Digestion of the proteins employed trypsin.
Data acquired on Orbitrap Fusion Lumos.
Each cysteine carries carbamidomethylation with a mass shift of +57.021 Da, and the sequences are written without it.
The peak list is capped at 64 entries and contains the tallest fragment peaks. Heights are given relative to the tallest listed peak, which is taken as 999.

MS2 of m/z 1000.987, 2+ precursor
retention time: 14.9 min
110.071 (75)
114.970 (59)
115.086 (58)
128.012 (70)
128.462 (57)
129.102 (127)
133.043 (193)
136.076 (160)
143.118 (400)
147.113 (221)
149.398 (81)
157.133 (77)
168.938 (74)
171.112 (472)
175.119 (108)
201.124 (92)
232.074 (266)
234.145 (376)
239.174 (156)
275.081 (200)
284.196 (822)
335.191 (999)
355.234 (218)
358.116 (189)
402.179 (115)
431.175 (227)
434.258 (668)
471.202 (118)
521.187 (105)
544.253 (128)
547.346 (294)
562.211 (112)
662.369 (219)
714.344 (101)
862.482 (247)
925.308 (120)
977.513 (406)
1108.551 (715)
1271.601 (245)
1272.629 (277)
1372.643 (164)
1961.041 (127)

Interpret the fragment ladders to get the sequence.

Precursor neutral mass is 1999.959 Da (m/z 1000.987, charge state 2+).

y ions in order from the C-terminus, measured from water plus a proton (19.018):
y1 147.113: +128.095 = K
y2 234.145: +87.032 = S
y3 335.191: +101.046 = T
y4 434.258: +99.067 = V
y5 547.346: +113.088 = L/I
y6 662.369: +115.023 = D
y8 862.482: +200.113 = possibly L/I + S, or T + V
y9 977.513: +115.031 = D
y10 1108.551: +131.038 = M
y11 1271.601: +163.050 = Y
y12 1372.643: +101.042 = T
Mass difference, last y ion to MH+: 628.32 = an unassigned stretch

Stepping through the b ions from the N-terminus, beginning from a proton (1.007):
b2 171.112: +170.105 = possibly A + V, or G + L/I
b3 284.196: +113.084 = L/I
b4 355.234: +71.038 = A

From b 355.234, y 1372.643 and the neutral mass: 274.10 = an unassigned stretch

Together the steps give <170.105>LA<274.10>TYMD<200.113>DLVTSK, with each open stretch written as its mass. Read L as L or I.

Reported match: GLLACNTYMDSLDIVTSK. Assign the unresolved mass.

GL weighs 170.106, for the gap of 170.105.
C[Carbamidomethyl]N weighs 274.074, for the gap of 274.10.
SL weighs 200.116, for the gap of 200.113.
Whole peptide: calculated 1999.959 Da, measured 1999.959.

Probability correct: 0.99
Matched peaks:
mz,ion
147.113,y1
234.145,y2
335.191,y3
434.258,y4
547.346,y5
662.369,y6
862.482,y8
977.513,y9
1108.551,y10
1271.601,y11
1372.643,y12
171.112,b2
284.196,b3
355.234,b4
129.102,y1-H2O
143.118,a2
201.124,internal SL
232.074,internal AC
275.081,internal CN
431.175,internal DSLD
133.043,C(cam) immonium
136.076,Y immonium